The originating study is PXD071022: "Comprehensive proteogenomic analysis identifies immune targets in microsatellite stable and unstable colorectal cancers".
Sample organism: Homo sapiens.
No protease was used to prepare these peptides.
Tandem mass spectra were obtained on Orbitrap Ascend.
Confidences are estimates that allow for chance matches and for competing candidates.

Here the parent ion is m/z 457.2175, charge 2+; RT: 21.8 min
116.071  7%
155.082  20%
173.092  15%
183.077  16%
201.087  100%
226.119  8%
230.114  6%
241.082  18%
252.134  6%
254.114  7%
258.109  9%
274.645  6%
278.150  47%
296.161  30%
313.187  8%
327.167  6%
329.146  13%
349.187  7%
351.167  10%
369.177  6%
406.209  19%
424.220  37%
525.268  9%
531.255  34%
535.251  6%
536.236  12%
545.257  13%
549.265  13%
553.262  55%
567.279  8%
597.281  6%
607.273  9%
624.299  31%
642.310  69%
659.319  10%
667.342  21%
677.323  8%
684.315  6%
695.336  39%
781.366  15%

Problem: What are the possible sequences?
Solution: EAAPPTQEA [secure, 99%]

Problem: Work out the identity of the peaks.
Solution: y5 545.257, y6 642.310, b2 201.087, b4 369.177, b6 567.279, b7 695.336, y3-H2O 329.146, y6-H2O 624.299, b2-H2O 183.077, b3-H2O 254.114, b4-H2O 351.167, b6-H2O 549.265, b7-H2O 677.323, a2 173.092, a7 667.342, int(TQ) 230.114, int(QE) 258.109, int(PPT-H2O) 278.150, int(PPT) 296.161, int(PTQ) 327.167, int(PPTQ) 424.220, int(PPTQE) 553.262

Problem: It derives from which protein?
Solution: Cell cycle and apoptosis regulator protein 2 (CCAR2, Q8N163), residues 449 to 457.

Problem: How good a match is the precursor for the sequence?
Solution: The calculated m/z is 457.2167, so the error is +1.7 ppm.

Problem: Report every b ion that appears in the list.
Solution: b2, b4, b6 and b7.